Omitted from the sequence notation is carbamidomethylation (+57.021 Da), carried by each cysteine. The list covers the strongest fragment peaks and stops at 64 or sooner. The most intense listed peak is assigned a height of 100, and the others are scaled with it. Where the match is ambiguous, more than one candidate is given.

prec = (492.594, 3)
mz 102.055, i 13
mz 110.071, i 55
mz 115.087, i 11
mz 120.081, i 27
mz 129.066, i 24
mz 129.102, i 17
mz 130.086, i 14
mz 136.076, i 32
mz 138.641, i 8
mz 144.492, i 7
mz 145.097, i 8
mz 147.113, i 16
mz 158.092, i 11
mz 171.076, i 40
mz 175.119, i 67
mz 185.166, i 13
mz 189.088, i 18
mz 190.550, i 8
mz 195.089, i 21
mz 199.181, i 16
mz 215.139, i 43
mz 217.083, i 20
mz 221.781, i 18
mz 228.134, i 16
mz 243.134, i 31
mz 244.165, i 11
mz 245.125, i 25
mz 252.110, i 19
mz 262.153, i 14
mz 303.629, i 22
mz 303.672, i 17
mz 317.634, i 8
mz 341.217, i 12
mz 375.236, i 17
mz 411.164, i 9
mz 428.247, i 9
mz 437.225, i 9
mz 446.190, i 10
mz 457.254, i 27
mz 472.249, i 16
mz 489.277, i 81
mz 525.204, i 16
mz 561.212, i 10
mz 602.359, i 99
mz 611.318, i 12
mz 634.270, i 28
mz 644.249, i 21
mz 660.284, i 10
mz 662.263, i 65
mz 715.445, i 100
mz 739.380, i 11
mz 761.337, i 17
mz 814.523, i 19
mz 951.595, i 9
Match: TDGHNHVIINLSR, almost certain, 99%
Calculated monoisotopic mass: 1474.7641 Da; Matched intensity: 61%; Backbone bonds with an ion: 10 of 12; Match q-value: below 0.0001; Organism: Homo sapiens; Precursor neutral mass: 1474.760 Da; Order taken from the database: T1-D2, G3-H4
Matched peaks: [(715.445, "y6"), (602.359, "y5"), (489.277, "y4"), (175.119, "y1"), (662.263, "b6"), (110.071, "imm. H"), (634.270, "a6"), (245.125, "y2-NH3"), (644.249, "b6-H2O"), (195.089, "int. GH"), (217.083, "b2"), (814.523, "y7"), (252.110, "int. HN"), (189.088, "a2"), (375.236, "y3"), (761.337, "b7"), (525.204, "b5"), (472.249, "y4-NH3"), (228.134, "int. IN"), (262.153, "y2"), (341.217, "int. IIN"), (158.092, "y1-NH3"), (446.190, "int. GHNH"), (411.164, "b4")]

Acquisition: The study's record names Caenorhabditis elegans and Homo sapiens. The proteins were cleaved with trypsin. The mass spectrometer used was Q Exactive HF, with HCD as the fragmentation method.